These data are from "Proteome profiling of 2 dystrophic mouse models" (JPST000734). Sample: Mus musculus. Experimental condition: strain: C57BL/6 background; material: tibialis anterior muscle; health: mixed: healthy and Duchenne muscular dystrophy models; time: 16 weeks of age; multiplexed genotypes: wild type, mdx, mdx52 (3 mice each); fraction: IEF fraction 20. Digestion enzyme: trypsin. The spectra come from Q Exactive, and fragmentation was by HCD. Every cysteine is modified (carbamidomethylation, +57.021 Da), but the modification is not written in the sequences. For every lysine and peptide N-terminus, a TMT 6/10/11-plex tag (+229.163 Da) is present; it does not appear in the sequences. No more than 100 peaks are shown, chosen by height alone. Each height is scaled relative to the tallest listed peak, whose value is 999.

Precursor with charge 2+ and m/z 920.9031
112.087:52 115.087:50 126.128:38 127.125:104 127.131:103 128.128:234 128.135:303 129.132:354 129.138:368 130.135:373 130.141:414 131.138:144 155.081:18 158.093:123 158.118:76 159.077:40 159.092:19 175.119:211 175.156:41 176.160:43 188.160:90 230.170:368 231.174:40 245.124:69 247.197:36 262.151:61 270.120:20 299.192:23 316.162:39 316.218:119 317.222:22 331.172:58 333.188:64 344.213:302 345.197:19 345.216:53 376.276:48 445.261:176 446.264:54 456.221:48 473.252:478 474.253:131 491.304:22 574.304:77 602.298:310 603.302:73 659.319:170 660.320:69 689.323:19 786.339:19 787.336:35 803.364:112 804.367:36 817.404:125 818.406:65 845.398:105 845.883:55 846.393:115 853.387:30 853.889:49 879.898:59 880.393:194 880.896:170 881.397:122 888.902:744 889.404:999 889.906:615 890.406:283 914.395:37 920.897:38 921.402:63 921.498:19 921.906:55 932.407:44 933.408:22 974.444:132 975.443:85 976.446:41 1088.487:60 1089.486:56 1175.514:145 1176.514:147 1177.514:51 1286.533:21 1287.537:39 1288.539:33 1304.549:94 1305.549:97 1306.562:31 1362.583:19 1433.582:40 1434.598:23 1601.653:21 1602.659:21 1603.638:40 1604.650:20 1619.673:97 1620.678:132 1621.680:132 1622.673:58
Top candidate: NEEGWENSEGM[Oxidation]ASR
Match probability: 99%
Monoisotopic mass: 1839.7896 Da; Precursor error: +1.1 ppm; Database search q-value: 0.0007; From protein: Immunoglobulin-like and fibronectin type III domain-containing protein 1 (Igfn1, Q3KNY0); Observed mass: 1839.792 Da; Residues whose order the peaks leave open: G10-M11
Fragment ions: 112.087 R-NH3 immonium, 126.128 reporter ion, 127.125 reporter ion, 127.131 reporter ion, 128.128 reporter ion, 128.135 reporter ion, 129.132 reporter ion, 129.138 reporter ion, 130.135 reporter ion, 130.141 reporter ion, 131.138 reporter ion, 158.093 y1-NH3, 159.092 W immonium, 175.119 y1, 230.170 cleaved tag, 231.174 cleaved tag isotope, 245.124 y2-NH3, 262.151 y2, 316.162 y3-NH3, 316.218 a1, 317.222 a1 isotope, 333.188 y3, 344.213 b1, 345.216 b1 isotope, 445.261 a2, 446.264 a2 isotope, 473.252 b2, 474.253 b2 isotope, 574.304 a3, 602.298 b3, 603.302 b3 isotope, 659.319 b4, 660.320 b4 isotope, 689.323 y7-CH4SO, 803.364 y8-CH4SO, 804.367 y8-CH4SO isotope, 817.404 a5, 818.406 a5 isotope, 845.398 b5, 888.902 prec-CH4SO²⁺, 889.404 prec-CH4SO²⁺ isotope, 889.906 prec-CH4SO²⁺ 2nd isotope, 890.406 prec-CH4SO²⁺ 3rd isotope, 920.897 prec²⁺, 921.402 prec²⁺ isotope, 921.906 prec²⁺ 2nd isotope, 932.407 y9-CH4SO, 933.408 y9-CH4SO isotope, 974.444 b6, 975.443 b6 isotope, 976.446 b6 2nd isotope, 1088.487 b7, 1089.486 b7 isotope, 1175.514 b8, 1176.514 b8 isotope, 1177.514 b8 2nd isotope, 1286.533 b9-H2O, 1287.537 b9-NH3, 1288.539 b9-NH3 isotope, 1304.549 b9, 1305.549 b9 isotope, 1306.562 b9 2nd isotope